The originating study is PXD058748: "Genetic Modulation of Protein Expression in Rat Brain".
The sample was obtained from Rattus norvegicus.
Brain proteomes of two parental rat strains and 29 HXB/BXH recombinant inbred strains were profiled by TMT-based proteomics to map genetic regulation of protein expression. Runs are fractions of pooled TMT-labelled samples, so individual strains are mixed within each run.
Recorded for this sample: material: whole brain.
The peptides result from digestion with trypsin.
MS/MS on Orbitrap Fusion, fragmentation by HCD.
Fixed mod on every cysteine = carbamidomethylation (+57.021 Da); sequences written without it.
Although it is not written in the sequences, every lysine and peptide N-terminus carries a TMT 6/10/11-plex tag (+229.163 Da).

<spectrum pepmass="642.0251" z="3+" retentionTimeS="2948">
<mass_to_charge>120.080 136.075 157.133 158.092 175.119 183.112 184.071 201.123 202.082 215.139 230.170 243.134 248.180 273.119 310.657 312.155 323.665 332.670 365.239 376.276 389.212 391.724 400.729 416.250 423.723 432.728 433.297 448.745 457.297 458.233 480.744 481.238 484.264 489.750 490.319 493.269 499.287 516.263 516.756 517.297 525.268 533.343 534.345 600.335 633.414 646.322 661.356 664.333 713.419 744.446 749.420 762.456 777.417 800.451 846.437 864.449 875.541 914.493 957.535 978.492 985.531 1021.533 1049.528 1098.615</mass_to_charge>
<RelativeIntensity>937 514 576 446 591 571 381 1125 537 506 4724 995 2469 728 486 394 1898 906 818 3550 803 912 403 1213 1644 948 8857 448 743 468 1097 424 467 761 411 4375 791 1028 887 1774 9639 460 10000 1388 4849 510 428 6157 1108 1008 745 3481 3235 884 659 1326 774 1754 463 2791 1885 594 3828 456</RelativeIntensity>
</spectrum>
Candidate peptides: {"WTM[Oxidation]LSNALEVTGK": "almost certain"}
Elemental formula: C80[13C]8H144N18[15N]2O25S
Theoretical neutral mass: 1923.0541 Da
Precursor mass error: -0.3 ppm
Share of listed intensity explained: 67%
Bonds covered: 12 of 12
From protein: Alpha-1B-glycoprotein (A1bg, Q9EPH1)
Protein's organism: Rattus norvegicus
Precursor neutral mass: 1923.053 Da
Residues whose order the peaks leave open: none
What each peak is: y(1) at 376.276 | y(2) at 433.297 | y(3) at 534.345 | y(4) at 633.414 | y(5) at 762.456 | y(6) at 875.541 | b(1) at 416.250 | b(2) at 517.297 | b(3) at 664.333 | b(4) at 777.417 | b(5) at 864.449 | b(6) at 978.492 | b(7) at 1049.528 | y(5)-18 at 744.446 | b(2)-18 at 499.287 | b(3)-64 at 600.335 | b(3)-18 at 646.322 | b(4)-64 at 713.419 | b(5)-64 at 800.451 | b(5)-18 at 846.437 | b(6)-64 at 914.493 | b(7)-64 at 985.531 | b(8)-64 at 1098.615 | a(4) at 749.420 | a(7) at 1021.533 | int(LS-18) at 183.112 | int(SN-18) at 184.071 | int(LS) at 201.123 | int(SN) at 202.082 | int(LE-28) at 215.139 | int(LE) at 243.134 | int(SNA) at 273.119 | whole tag at 230.170